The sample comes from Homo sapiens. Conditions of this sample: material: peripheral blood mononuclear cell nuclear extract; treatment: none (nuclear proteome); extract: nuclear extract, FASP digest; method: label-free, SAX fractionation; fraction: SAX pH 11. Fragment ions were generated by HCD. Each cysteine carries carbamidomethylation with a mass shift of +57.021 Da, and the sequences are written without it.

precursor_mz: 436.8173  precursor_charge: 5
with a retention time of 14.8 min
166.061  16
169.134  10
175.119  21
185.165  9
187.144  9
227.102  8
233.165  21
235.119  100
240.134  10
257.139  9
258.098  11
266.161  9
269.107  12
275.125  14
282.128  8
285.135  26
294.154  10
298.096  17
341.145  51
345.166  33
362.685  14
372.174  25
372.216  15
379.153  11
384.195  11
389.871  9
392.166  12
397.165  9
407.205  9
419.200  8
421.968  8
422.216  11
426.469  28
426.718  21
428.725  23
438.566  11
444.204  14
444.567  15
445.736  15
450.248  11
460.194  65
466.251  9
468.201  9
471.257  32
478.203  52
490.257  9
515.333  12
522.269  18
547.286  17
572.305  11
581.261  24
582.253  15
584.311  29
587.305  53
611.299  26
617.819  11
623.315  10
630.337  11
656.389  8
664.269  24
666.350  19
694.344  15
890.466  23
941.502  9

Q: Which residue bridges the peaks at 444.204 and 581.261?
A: Difference 137.057, in line with histidine (H) (residue mass 137.059).

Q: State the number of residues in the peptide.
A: It has 18 residues.

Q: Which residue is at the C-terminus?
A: K, that is, lysine.

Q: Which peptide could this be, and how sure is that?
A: HPQDPHHPSEKPVIHCHK, probability 99%

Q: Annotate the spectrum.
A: 444.204 y3; 581.261 y4; 694.344 y5; 890.466 y7; 445.736 y7++; 617.819 y10++; 666.350 y11++; 444.567 y11+++; 490.257 y12+++; 235.119 b2; 478.203 b4; 266.161 y2-H2O; 345.166 b3-H2O; 460.194 b4-H2O; 341.145 internal PQD

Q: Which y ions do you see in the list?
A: y3, y4, y5, y7, y10, y11 and y12.